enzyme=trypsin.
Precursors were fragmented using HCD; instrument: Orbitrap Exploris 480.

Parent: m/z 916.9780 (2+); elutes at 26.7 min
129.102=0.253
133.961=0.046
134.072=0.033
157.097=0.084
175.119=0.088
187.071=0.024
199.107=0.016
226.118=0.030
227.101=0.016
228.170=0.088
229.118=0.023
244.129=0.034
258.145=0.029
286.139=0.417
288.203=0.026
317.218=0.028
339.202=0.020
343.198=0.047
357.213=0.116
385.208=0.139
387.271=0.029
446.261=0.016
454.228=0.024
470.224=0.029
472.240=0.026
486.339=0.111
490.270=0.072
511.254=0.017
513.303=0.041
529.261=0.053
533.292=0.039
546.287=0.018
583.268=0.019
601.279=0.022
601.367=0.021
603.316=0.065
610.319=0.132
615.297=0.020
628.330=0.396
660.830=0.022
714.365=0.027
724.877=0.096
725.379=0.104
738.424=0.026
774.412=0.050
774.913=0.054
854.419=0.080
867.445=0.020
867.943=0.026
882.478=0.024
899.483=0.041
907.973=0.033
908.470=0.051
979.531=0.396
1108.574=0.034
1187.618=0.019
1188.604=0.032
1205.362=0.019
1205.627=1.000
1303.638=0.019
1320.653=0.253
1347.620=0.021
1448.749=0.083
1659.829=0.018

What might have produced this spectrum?
VGEVKDPEPGSHDVVIR
Match confidence: 0.99
Close rivals: none

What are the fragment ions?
{"y(11)+": 1205.627, "b(3)+": 286.139, "y(9)+": 979.531, "b(6)+": 628.330, "y(12)+": 1320.653, "a(2)+": 129.102, "b(4)+": 385.208, "b(6)-H2O+": 610.319, "a(4)+": 357.213, "y(4)+": 486.339, "b(7)+": 725.379, "y(13)++": 724.877, "VK internal": 228.170, "y(1)+": 175.119, "b(2)+": 157.097, "y(13)+": 1448.749, "b(8)+": 854.419, "y(9)++": 490.270, "y(11)++": 603.316, "y(14)++ isotope": 774.913, "prec-NH3++": 908.470, "y(14)++": 774.412, "VKD internal": 343.198, "b(5)+": 513.303, "KD internal": 244.129, "y(10)+": 1108.574, "prec-H2O++": 907.973, "y(11)-NH3+": 1188.604, "y(3)+": 387.271, "a(3)+": 258.145, "KDPE internal": 470.224, "y(6)+": 738.424, "y(16)++ isotope": 867.943, "y(2)+": 288.203, "EVKD internal": 472.240, "y(8)+": 882.478, "GE internal": 187.071, "EV internal": 229.118, "y(12)++": 660.830, "y(5)+": 601.367, "b(13)+": 1347.620, "y(16)++": 867.445, "y(11)-H2O+": 1187.618, "y(12)-NH3+": 1303.638, "y(15)-NH3+": 1659.829, "PE internal": 227.101, "PE-CO internal": 199.107}

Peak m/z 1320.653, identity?
The ion observed at m/z 1320.653 is y(12)+. It represents the last 12 residues (DPEPGSHDVVIR), charge 1+.